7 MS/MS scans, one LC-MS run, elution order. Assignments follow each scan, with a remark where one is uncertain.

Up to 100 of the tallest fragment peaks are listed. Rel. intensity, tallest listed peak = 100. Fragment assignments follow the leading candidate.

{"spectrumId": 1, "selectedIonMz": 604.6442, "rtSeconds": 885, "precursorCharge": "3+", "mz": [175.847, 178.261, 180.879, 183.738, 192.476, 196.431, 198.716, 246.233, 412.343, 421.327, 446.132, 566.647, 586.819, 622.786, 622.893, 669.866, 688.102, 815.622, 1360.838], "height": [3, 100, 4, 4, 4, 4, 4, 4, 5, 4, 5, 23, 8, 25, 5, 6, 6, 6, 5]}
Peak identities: none
Hits: no confident match

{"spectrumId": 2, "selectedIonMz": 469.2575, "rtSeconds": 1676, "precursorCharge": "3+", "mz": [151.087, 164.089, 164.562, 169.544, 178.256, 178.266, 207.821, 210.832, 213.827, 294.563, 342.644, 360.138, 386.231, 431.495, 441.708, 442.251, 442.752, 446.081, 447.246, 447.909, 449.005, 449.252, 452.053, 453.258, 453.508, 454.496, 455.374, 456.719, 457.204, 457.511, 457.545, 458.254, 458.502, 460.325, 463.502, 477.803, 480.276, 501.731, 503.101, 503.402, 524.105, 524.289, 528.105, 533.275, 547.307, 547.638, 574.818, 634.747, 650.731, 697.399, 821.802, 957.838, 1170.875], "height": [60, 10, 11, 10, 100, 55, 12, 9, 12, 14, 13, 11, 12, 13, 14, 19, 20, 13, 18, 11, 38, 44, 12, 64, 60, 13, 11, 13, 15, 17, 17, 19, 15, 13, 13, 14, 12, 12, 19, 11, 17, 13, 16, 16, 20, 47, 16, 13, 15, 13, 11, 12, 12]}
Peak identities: none
Hits: not identified

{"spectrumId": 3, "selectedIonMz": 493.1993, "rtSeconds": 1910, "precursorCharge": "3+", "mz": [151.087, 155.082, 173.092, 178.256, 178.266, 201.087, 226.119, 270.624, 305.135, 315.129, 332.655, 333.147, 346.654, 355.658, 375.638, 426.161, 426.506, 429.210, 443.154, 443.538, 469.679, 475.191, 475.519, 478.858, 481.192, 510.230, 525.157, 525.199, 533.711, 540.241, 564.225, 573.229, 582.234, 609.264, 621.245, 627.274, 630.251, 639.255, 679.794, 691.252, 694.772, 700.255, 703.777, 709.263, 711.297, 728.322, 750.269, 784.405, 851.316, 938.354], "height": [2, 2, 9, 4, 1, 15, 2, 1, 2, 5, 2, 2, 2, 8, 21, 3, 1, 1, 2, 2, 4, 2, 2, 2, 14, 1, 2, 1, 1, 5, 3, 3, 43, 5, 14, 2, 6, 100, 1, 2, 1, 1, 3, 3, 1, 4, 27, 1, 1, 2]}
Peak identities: none
Hits: no confident match

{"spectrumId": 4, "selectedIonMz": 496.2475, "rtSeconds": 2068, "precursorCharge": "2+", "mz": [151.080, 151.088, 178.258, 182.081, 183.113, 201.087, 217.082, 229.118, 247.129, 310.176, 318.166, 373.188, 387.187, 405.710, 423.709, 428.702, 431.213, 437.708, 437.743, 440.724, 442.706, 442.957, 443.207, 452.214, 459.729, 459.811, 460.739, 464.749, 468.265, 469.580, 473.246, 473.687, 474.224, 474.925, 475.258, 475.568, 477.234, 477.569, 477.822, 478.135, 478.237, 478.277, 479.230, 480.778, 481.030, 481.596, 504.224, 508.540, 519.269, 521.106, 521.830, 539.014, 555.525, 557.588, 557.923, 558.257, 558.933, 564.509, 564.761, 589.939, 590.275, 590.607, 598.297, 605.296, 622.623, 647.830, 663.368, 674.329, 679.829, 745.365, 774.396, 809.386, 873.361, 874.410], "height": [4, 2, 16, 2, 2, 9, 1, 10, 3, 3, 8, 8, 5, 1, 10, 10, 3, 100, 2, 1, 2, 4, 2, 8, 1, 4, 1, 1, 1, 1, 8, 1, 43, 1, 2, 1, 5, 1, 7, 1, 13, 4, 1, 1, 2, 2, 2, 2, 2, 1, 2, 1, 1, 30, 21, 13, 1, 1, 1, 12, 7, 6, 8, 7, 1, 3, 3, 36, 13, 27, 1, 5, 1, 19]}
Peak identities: y2 +EV at 247.129 | y3 +A at 318.166 | b2 +EA at 201.087 | b4 +M(ox)R at 504.224 | b6 +IG at 674.329 | b7 +A at 745.365 | b7++ at 373.188 | b8 +E at 874.410 | b8++ at 437.708 | y2-H2O at 229.118 | b8-H2O++ at 428.702
Hits:
1. EAM(ox)RIGAEV 85%

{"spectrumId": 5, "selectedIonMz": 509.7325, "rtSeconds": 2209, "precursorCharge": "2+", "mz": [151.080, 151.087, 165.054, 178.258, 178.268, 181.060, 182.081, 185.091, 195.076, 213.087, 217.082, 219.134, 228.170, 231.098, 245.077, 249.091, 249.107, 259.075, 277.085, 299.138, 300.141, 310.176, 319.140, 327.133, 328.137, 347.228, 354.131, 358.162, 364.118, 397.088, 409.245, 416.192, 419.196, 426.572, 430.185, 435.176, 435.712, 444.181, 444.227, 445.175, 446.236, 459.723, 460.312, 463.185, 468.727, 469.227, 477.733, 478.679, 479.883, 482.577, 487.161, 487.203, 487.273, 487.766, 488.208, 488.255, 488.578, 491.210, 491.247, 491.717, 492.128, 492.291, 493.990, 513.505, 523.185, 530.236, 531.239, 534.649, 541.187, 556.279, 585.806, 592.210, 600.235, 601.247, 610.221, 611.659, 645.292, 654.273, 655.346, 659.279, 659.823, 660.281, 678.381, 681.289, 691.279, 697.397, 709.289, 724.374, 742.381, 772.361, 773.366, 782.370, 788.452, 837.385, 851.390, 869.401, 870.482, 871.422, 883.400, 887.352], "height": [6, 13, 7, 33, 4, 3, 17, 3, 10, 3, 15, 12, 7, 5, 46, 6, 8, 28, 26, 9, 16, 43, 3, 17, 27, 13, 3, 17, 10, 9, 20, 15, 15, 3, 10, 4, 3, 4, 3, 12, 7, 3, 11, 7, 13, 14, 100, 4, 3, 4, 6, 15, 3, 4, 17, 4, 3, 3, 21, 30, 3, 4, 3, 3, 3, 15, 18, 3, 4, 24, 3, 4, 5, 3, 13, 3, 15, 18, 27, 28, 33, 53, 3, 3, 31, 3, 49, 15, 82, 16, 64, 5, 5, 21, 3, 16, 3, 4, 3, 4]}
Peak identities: y1 +Y at 182.081 | y5 at 655.346 | y6 +S at 742.381 | y7 +E at 871.422 | b2 +M(ox)E at 277.085 | b3 +S at 364.118 | b7 at 837.385 | b7++ at 419.196 | y6-H2O at 724.374 | b2-CH4SO at 213.087 | b2-H2O at 259.075 | a2 at 249.091 | precursor-CH4SO++ at 477.733
Hits:
1. M(ox)ESLTKMY 50%
Apparently also in the isolation window: DEIENPHY (2+, m/z 508.72): b2 at 245.077 | y2 at 319.140 | b3 at 358.162 | y3 at 416.192 | b4 at 487.203 | y4 at 530.236 | b5 at 601.247 | y5 at 659.279 | y6 at 772.361

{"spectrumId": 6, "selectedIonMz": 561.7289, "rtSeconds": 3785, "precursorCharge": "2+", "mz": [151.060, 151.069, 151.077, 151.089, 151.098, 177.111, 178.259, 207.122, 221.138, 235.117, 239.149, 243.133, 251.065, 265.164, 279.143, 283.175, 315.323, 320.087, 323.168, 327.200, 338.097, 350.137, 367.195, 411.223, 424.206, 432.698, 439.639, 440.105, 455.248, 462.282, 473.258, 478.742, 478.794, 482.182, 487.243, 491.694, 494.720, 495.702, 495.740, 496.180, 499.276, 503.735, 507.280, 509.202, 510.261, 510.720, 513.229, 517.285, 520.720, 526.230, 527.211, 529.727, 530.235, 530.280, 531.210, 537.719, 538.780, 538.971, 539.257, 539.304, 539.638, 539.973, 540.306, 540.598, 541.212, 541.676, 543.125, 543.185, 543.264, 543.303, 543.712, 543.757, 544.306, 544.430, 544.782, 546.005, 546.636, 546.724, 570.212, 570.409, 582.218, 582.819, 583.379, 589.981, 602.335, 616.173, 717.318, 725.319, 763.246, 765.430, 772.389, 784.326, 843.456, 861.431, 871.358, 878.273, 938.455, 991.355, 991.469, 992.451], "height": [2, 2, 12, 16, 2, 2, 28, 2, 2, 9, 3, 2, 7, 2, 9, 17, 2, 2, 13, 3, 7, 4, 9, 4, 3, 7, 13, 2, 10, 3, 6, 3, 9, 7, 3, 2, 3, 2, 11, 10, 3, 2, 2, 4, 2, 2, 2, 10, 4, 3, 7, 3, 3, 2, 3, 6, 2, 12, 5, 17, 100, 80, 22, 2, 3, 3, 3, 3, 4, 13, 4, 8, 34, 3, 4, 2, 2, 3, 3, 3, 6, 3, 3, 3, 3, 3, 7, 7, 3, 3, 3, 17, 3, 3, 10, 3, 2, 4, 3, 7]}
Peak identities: none
Hits: unassigned

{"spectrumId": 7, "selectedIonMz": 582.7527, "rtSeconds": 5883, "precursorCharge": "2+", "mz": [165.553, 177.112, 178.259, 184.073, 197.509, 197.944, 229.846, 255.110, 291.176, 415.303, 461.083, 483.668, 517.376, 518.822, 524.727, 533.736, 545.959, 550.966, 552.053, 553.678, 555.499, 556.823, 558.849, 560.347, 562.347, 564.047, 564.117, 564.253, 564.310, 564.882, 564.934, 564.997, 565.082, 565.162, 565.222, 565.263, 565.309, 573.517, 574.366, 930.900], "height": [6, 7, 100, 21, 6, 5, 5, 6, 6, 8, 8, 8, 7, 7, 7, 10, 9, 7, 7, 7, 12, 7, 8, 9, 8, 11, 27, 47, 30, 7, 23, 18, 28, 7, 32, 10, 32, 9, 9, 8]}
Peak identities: none
Hits: unidentified

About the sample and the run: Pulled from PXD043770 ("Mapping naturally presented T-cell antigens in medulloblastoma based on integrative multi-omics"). The sample was prepared from Homo sapiens. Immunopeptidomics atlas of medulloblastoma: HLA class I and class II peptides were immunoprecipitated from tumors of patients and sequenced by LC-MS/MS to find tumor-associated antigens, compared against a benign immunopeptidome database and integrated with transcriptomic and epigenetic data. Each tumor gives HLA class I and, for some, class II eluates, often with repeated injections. Conditions of this sample: material: brain tumor tissue; clinical group: medulloblastoma; extract: HLA class I immunoprecipitation (W6/32). The samples were not digested with a protease. Fragmentation by CID; spectra measured on Orbitrap Fusion Lumos.